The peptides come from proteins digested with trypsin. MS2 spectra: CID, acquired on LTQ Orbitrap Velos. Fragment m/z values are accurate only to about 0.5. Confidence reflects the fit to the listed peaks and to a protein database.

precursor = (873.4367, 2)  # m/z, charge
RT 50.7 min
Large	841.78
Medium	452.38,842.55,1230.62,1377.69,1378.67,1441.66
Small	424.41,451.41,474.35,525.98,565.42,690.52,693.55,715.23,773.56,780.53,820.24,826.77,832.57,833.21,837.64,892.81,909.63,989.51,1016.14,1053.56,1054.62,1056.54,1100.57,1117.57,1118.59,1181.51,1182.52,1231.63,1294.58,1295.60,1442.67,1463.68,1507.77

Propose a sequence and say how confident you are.
(+304.21)-FIQSEM(+15.99)SEAVER
Certainty: secure, 99%

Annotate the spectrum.
424.41 is a1, 452.38 is b1, 474.35 is y4, 565.42 is b2, 693.55 is b3, 780.53 is b4, 909.63 is b5, 1053.56 is y9, 1054.62 is y9+i, 1056.54 is b6, 1181.51 is y10, 1182.52 is y10+i, 1294.58 is y11, 1295.60 is y11+i

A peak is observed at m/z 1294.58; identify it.
The identity of the m/z 1294.58 peak is y11: the last 11 residues (IQSEMSEAVER), charge 1+.